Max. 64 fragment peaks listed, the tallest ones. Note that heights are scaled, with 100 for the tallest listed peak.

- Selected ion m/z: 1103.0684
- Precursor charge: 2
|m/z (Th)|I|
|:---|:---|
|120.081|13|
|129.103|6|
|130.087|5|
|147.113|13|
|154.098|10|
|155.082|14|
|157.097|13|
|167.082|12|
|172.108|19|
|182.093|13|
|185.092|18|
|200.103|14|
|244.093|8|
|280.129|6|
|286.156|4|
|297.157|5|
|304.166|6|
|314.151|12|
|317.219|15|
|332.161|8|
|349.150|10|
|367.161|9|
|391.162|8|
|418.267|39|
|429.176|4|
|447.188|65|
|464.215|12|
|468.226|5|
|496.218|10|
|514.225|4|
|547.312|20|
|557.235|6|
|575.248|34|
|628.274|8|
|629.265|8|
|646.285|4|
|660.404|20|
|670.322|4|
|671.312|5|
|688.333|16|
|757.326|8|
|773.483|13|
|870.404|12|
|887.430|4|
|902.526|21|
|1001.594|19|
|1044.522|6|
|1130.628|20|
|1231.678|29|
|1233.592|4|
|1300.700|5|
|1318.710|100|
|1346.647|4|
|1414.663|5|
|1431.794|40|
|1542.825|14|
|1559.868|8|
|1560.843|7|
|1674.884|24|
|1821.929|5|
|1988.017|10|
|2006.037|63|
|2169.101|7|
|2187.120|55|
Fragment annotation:
  120.081 immonium F
  129.103 y1-18
  130.087 y1-17
  147.113 y1
  157.097 int PS-28
  167.082 int PS-18
  172.108 a2
  182.093 b2-18
  185.092 int PS
  200.103 b2
  244.093 int DQ
  280.129 b3-17
  297.157 b3
  314.151 int PSF-18
  317.219 y3
  332.161 int PSF
  367.161 b4-17
  391.162 int FDQ
  418.267 y4
  447.188 int PSFD
  514.225 b5-17
  547.312 y5
  575.248 int PSFDQ
  628.274 b6-18
  629.265 b6-17
  646.285 b6
  660.404 y6
  688.333 int PSFDQL
  757.326 b7-17
  773.483 y7
  870.404 b8-17
  887.430 b8
  902.526 y8
  1001.594 y9
  1130.628 y10
  1231.678 y11
  1300.700 y12-18
  1318.710 y12
  1414.663 b13-18
  1431.794 y13
  1542.825 y14-17
  1559.868 y14
  1674.884 y15
  1821.929 y16
  1988.017 y18-18
  2006.037 y18
Sequence: QAPSFDQLSTEVEILETGIK (very high, 99%)
Modifications: none | Molecular formula: C97H157N23O35 | Calculated monoisotopic mass: 2204.1212 Da | Mass error: +0.5 ppm | Explained intensity: 83% | Cleavages seen: 17 of 19 | Protein match: ATP synthase subunit beta (atpD, P37809) | Position in protein: 121-140 | Order taken from the database: Q1-A2, G18-I19

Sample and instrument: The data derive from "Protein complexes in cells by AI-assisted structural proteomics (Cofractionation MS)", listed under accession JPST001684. Sample: Bacillus subtilis subsp. subtilis str. 168. Conditions of this sample: strain: 168. Cleaved with trypsin. The instrument used was Q Exactive.